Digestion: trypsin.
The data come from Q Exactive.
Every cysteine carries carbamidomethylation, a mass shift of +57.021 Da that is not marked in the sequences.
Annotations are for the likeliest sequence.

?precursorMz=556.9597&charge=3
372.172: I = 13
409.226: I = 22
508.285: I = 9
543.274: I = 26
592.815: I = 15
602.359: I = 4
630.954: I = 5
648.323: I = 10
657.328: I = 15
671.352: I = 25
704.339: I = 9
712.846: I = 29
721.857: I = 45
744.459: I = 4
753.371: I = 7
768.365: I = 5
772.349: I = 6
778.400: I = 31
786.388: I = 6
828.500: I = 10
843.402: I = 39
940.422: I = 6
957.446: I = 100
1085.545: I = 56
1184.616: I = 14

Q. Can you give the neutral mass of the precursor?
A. Using (m/z − 1.00728) × 3, the mass is 1667.857 Da.

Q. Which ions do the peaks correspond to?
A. {"957.446": "y8", "1085.545": "y9", "721.857": "y12^2+", "843.402": "y7", "778.400": "y13^2+", "712.846": "y12-H2O^2+", "543.274": "y9^2+", "671.352": "y5", "409.226": "y3", "657.328": "y11^2+", "592.815": "y10^2+", "1184.616": "y10", "648.323": "y11-H2O^2+", "508.285": "y4", "786.388": "y6", "940.422": "y8-NH3", "768.365": "y6-H2O"}

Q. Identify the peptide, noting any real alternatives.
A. ILEEVKNGDYVAYR
Reliability: 99%

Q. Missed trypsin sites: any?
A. Uncut after K6; total 1.